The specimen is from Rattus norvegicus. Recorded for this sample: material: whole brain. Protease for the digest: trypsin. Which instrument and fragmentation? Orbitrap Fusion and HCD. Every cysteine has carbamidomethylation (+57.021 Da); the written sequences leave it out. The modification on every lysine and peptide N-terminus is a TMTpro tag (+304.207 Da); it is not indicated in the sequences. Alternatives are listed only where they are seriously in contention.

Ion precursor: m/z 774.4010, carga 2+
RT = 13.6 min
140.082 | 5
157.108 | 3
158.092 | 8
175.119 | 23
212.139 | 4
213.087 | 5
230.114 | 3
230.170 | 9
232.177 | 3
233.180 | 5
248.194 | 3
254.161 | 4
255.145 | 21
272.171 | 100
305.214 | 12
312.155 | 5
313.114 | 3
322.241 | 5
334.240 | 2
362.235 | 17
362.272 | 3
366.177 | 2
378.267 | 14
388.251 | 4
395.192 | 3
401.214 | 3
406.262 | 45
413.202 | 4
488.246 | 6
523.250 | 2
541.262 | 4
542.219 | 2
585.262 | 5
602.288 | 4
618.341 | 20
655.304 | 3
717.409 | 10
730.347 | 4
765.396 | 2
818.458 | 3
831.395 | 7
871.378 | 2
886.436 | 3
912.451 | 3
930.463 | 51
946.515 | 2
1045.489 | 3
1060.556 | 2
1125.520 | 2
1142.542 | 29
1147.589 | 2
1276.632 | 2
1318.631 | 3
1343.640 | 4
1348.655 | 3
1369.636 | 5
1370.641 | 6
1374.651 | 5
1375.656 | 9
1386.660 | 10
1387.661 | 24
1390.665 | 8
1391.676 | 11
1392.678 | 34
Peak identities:
175.119: y1
272.171: y2
401.214: y3
488.246: y4
602.288: y5
730.347: y6
831.395: y7
930.463: y8
1045.489: y9
523.250: y9++
1142.542: y10
406.262: b1
618.341: b3
717.409: b4
818.458: b5
946.515: b6
1060.556: b7
1147.589: b8
1276.632: b9
157.108: y1-H2O
158.092: y1-NH3
254.161: y2-H2O
255.145: y2-NH3
585.262: y5-NH3
912.451: y8-H2O
1125.520: y10-NH3
378.267: a1
765.396: prec-H2O++
213.087: internal PD
230.114: internal TQ
312.155: internal PDV
413.202: internal PDVT
541.262: internal PDVTQ
655.304: internal PDVTQN
305.214: intact tag
Peptide: TPDVTQNSEPR
Match probability: 99%
Modifications: only the fixed ones
Chemical formula: C58[13C]7H107N17[15N]2O24
Calculated monoisotopic mass: 1546.7912 Da
Mass error: -2.4 ppm
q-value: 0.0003
Protein: Homer protein homolog 1 (Homer1, Q9Z214)
Precursor neutral mass: 1546.787 Da
Order not fixed by the main ion series: none